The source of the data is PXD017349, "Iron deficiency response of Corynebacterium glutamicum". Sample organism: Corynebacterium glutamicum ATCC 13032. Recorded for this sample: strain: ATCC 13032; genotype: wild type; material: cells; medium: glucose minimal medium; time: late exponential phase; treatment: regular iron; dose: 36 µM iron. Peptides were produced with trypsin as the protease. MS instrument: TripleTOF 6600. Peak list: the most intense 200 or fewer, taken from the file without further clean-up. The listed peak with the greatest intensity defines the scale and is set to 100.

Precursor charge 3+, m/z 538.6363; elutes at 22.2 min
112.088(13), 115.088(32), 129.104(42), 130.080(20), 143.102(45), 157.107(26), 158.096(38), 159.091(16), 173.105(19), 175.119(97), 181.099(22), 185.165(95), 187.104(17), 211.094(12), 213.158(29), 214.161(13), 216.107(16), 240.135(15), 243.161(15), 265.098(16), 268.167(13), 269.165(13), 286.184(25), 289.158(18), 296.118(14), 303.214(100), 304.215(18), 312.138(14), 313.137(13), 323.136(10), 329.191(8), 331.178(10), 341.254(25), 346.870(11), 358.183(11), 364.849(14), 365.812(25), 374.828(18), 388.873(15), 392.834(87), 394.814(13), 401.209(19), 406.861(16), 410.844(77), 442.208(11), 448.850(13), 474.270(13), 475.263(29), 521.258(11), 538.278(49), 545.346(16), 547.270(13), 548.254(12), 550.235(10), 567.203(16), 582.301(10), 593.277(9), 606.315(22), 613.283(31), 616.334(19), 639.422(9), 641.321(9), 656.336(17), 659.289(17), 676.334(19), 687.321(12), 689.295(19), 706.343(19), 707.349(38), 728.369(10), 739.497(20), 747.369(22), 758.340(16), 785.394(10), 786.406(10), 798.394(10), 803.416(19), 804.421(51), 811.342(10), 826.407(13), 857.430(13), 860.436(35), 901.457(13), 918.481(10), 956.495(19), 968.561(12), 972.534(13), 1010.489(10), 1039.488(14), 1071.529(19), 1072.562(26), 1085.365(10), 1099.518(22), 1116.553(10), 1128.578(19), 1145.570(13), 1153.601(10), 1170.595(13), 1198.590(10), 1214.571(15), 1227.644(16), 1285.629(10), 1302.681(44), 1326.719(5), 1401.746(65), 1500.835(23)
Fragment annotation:
y1+ +R 175.12
y2+ +K 303.21
y4+ +LE 545.35
y6+ +EE 803.42
y7+ +G 860.44
y10++ +TNR 616.33
y11+ +A 1302.68
y12+ +V 1401.75
y13+ +V 1500.84
b2+ +IV 213.16
y1-H2O+ 157.11
y2-NH3+ 286.18
y6-NH3+ 786.41
y11-NH3+ 1285.63
a2+ 185.17
R-NH3 immonium 112.09
y2+ isotope 304.22
Suggested sequence: IVVATNRGEELEKR [0.99]
PTMs: none
Chemical formula: C68H120N22O23
Theoretical neutral mass: 1612.8897 Da
Share of listed intensity explained: 28%
Source protein: Phosphoribosylformylglycinamidine synthase subunit PurL (purL, Q8NMI5)
Neutral mass: 1612.887 Da
Stretches of unproven order: T5-R7, L11-E12